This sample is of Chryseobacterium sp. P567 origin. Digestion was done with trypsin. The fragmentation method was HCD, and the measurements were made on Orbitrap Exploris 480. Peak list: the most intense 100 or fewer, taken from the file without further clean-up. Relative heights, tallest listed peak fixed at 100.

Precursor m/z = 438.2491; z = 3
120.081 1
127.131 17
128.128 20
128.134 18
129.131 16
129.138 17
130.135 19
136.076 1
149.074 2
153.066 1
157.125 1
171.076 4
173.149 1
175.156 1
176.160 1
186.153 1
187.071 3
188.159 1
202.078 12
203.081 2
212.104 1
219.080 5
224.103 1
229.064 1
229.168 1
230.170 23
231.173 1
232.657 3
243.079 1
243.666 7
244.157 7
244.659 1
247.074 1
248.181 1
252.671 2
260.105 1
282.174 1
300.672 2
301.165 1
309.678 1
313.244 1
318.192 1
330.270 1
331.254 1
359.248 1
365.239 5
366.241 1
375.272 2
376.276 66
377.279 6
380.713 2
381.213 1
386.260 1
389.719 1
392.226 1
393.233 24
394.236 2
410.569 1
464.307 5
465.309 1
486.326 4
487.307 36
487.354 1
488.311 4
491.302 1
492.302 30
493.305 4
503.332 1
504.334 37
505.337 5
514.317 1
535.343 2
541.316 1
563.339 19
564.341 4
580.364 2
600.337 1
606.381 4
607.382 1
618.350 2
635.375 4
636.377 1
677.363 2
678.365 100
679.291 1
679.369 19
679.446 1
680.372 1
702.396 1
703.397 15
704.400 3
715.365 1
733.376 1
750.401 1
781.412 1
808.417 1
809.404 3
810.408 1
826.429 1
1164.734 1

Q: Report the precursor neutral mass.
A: 1311.725 Da, the result of (m/z minus 1.00728) times 3.

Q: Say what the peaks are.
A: 127.131: reporter, 128.128: reporter, 128.134: reporter, 129.131: reporter, 129.138: reporter, 130.135: reporter, 136.076: imm(Y), 187.071: int(AD), 219.080: int(DM-28), 230.170: whole tag, 231.173: whole tag 13C, 244.157: y_2-17^2, 244.659: y_2-17^2 13C, 247.074: int(DM), 252.671: y_2^2, 260.105: int(MQ), 309.678: y_3-17^2, 318.192: y_3^2, 359.248: y_1-17, 365.239: a_1, 366.241: a_1 13C, 376.276: y_1, 377.279: y_1 13C, 393.233: b_1, 394.236: b_1 13C, 464.307: a_2, 465.309: a_2 13C, 486.326: y_2-18, 487.307: y_2-17, 488.311: y_2-17 13C, 492.302: b_2, 493.305: b_2 13C, 504.334: y_2, 505.337: y_2 13C, 535.343: a_3, 563.339: b_3, 564.341: b_3 13C, 618.350: y_3-17, 635.375: y_3, 636.377: y_3 13C, 678.365: b_4, 679.369: b_4 13C, 680.372: b_4 13C2, 733.376: y_4-17, 750.401: y_4, 781.412: a_5, 809.404: b_5, 810.408: b_5 13C

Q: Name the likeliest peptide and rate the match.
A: (+229.16)-YVADMQK(+229.16) (99%)